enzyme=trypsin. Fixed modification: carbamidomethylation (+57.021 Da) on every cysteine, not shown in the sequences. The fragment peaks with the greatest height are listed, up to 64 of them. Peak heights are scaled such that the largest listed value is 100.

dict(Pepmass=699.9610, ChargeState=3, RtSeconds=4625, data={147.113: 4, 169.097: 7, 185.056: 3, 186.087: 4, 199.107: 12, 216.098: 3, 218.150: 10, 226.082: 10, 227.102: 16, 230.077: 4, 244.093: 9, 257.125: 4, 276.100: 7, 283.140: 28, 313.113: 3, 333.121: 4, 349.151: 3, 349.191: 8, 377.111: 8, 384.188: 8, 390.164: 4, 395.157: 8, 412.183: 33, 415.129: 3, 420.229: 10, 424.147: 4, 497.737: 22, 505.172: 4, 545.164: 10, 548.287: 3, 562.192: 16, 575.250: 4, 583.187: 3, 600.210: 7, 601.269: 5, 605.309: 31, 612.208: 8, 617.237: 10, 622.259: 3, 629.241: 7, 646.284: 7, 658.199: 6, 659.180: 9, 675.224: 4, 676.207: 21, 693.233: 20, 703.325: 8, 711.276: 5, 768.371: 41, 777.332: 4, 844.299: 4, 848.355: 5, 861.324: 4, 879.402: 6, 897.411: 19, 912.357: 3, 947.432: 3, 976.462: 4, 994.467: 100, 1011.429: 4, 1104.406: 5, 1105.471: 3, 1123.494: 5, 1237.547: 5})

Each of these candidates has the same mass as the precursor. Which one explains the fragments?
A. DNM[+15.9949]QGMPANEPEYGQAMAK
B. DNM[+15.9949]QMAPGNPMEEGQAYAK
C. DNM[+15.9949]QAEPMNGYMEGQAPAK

Option A, DNM[+15.9949]QGMPANEPEYGQAMAK. Matches among the b and y ions: 19 for A, 8 for B and 8 for C.

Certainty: confident
Ion assignments:
y9	994.467
y7	768.371
internal PANE	412.183
y6	605.309
internal PAN	283.140
y9(2+)	497.737
b6-NH3	676.207
b6	693.233
y8	897.411
internal EP	227.102
b5	562.192
internal EP-CO	199.107
b5-NH3	545.164
internal NE-H2O	226.082
y2	218.150
y4	420.229
internal NE	244.093
b3	377.111
y13(2+)	703.325
y3	349.191
internal M[+15.9949]Q	276.100
internal PA	169.097
y12-NH3(2+)	646.284
y8-H2O	879.402
y11	1237.547
b10	1104.406
internal PEY	390.164
b6-H2O	675.224
b8	861.324
y1	147.113
b2	230.077
internal QG	186.087
internal PEYGQ	575.250
b4	505.172
internal GQA	257.125
b8-NH3	844.299
y9-H2O	976.462
internal M[+15.9949]QG	333.121
internal NE-CO	216.098
internal YGQ	349.151
b3-CH4SO	313.113
y5	548.287